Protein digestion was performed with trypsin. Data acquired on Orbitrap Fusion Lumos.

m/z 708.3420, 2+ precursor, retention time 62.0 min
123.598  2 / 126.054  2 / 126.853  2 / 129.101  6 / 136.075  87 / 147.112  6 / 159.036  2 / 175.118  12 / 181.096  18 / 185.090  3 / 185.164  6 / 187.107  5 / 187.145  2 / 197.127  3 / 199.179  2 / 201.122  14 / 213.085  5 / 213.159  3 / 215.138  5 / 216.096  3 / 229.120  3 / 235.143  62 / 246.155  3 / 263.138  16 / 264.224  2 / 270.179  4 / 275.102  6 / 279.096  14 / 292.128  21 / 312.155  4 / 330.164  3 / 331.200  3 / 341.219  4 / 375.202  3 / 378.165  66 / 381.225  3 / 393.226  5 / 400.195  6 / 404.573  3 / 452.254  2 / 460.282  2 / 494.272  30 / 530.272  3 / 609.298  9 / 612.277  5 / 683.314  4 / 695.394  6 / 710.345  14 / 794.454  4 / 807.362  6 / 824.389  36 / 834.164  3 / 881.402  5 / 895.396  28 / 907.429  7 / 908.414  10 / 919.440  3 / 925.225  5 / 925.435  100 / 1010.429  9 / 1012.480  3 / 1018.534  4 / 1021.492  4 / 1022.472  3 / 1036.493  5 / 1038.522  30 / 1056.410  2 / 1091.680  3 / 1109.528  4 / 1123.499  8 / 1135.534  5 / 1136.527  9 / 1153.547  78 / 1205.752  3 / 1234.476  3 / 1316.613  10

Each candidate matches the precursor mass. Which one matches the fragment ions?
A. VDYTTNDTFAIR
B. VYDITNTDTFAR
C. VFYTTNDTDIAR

Chosen: B (VYDITNTDTFAR).

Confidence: 99%
Peak identities:
ion	m/z
immonium Y	136.08
y1	175.12
internal IT-CO	187.15
internal IT-H2O	197.13
internal DI-CO	201.12
internal IT	215.14
internal TN	216.10
internal DI	229.12
a2	235.14
y2	246.16
b2	263.14
internal YD	279.10
internal DIT-H2O	312.16
internal DIT	330.16
b3	378.17
y3	393.23
y4	494.27
y5	609.30
y6	710.35
y7-NH3	807.36
y7	824.39
y8-H2O	907.43
y8-NH3	908.41
y8	925.44
y9-NH3	1021.49
y9	1038.52
y10-H2O	1135.53
y10-NH3	1136.53
y10	1153.55
y11	1316.61